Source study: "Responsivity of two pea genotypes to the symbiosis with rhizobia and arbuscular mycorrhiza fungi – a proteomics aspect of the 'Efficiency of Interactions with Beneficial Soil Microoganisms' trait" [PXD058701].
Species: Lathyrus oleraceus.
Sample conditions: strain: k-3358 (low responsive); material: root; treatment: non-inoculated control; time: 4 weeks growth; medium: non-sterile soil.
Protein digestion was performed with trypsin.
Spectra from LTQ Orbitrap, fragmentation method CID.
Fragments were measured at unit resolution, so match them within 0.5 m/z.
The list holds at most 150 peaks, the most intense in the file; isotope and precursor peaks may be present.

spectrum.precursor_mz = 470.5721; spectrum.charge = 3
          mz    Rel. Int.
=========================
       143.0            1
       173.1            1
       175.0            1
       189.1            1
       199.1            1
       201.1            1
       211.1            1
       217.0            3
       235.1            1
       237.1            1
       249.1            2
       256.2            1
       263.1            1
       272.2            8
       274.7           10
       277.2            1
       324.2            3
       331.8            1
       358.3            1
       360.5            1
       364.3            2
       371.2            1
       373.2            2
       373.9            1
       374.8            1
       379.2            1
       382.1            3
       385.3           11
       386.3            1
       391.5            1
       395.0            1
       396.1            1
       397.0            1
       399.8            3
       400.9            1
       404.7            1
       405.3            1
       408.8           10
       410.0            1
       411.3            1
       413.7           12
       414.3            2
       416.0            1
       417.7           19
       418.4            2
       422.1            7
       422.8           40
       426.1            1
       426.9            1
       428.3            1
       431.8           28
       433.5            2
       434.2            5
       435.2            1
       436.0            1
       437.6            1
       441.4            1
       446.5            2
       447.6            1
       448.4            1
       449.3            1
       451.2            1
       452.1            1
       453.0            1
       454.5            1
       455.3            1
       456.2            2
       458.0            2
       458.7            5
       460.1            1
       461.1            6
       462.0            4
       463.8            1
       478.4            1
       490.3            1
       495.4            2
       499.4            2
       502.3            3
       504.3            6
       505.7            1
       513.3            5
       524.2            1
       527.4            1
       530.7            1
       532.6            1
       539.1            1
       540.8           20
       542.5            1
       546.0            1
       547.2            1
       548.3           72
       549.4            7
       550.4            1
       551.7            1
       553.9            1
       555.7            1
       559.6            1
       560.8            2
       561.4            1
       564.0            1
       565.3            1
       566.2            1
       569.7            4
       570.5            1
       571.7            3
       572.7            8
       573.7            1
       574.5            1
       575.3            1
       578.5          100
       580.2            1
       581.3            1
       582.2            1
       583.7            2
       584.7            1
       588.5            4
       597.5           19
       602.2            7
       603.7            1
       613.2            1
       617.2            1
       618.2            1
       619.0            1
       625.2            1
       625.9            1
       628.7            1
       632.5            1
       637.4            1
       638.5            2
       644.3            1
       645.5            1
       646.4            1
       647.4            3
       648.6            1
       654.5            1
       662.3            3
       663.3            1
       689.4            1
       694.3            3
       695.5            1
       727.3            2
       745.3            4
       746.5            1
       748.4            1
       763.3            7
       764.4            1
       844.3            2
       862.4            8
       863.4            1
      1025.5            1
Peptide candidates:
* SESRSDTVYLPR (confident, 99%)
Modified residues: none; Formula: C59H96N18O22; Monoisotopic mass: 1408.6947 Da; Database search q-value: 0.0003; Observed mass: 1408.694 Da
Marked peaks: b2 217.0; y2 272.2; y5++ 324.2; b7-H2O++ 373.2; b7++ 382.1; y3 385.3; y3 M+1 386.3; b8-H2O++ 422.8; b8++ 431.8; b9-H2O++ 504.3; b9++ 513.3; y4 548.3; y4 M+1 549.4; b10-H2O++ 560.8; b10++ 569.7; y10++ 597.5; y5 647.4; b6 662.3; b6 M+1 663.3; b7 763.3; b7 M+1 764.4; b8 862.4